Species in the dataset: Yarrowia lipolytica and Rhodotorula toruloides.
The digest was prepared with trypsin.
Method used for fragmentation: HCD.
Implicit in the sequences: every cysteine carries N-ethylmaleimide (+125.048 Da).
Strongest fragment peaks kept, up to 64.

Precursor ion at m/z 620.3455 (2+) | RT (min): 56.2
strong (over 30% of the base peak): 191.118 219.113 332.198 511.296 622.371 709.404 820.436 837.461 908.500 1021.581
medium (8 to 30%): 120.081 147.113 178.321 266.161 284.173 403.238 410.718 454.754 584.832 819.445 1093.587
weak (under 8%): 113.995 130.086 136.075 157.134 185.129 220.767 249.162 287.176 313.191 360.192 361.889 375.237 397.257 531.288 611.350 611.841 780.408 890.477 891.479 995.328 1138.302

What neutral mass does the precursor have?
Result 1238.676 Da; calc: (m/z − 1.00728) × 2.

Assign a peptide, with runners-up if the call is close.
{"AFLAQSPQLHK": "very high, 99%"}

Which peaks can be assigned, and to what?
120.081 (imm. F); 130.086 (y1-17); 147.113 (y1); 157.134 (internal-LA-28); 185.129 (internal-LA); 191.118 (a2); 219.113 (b2); 266.161 (y2-18); 284.173 (y2); 313.191 (internal-LAQ); 332.198 (b3); 397.257 (y3); 403.238 (b4); 410.718 (y7-17^2+); 454.754 (y8^2+); 511.296 (y9^2+); 531.288 (b5); 584.832 (y10^2+); 611.350 (parent-18^2+); 611.841 (parent-17^2+); 622.371 (y5); 709.404 (y6); 819.445 (y7-18); 820.436 (y7-17); 837.461 (y7); 891.479 (y8-17); 908.500 (y8); 1021.581 (y9); 1093.587 (b10)

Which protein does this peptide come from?
Aspartate--tRNA ligase, cytoplasmic (AAT19DRAFT_14258, A0A2T0AB94, Rhodotorula toruloides), residues 372 to 382 (shared; other genes: 3).